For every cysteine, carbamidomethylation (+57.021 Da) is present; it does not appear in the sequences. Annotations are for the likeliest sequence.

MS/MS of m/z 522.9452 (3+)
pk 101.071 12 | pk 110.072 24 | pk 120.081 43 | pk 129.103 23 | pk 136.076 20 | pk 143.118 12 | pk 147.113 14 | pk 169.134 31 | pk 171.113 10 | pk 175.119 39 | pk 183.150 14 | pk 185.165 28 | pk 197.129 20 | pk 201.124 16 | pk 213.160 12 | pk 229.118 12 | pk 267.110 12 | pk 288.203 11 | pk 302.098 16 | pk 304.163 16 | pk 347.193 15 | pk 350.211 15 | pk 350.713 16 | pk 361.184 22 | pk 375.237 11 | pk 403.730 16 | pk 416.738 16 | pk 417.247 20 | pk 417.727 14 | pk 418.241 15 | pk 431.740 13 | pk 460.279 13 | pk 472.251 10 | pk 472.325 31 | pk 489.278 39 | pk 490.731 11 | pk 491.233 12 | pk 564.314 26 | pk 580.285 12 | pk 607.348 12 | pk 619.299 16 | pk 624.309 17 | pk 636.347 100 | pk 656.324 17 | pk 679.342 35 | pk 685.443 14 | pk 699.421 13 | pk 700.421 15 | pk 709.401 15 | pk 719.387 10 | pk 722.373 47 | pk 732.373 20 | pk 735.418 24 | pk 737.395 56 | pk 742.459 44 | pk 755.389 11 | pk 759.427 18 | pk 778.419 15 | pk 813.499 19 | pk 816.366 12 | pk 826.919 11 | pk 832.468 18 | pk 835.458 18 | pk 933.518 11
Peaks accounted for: 101.07: Q immonium | 120.08: F immonium | 129.10: y1-H2O | 147.11: y1 | 347.19: y3 | 460.28: y4 | 491.23: b4 | 607.35: y5 | 722.37: y6 | 732.37: b6 | 835.46: y7
Top candidate: M(ox)NKTQLIDFIAEK
Posterior probability: 0.90
Elemental formula: C69H115N17O22S; Backbone bonds with an ion: 7 of 12; Measured neutral mass: 1565.814 Da; Residues whose order the peaks leave open: M1-T4, Q5-L6, A11-E12
Likely interfering peptide: GGTTHLGLPVFNTVR (3+, m/z 523.62): 175.12: y1 | 375.24: y3 | 489.28: y4 | 624.31: b7 | 636.35: y5 | 735.42: y6 | 737.40: b8 | 832.47: y7 | 933.52: b10

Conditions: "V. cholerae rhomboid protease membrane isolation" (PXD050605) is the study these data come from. Sample: Vibrio cholerae O1 biovar El Tor str. N16961. Protein digestion was performed with trypsin. Instrument of acquisition: Orbitrap Fusion Lumos.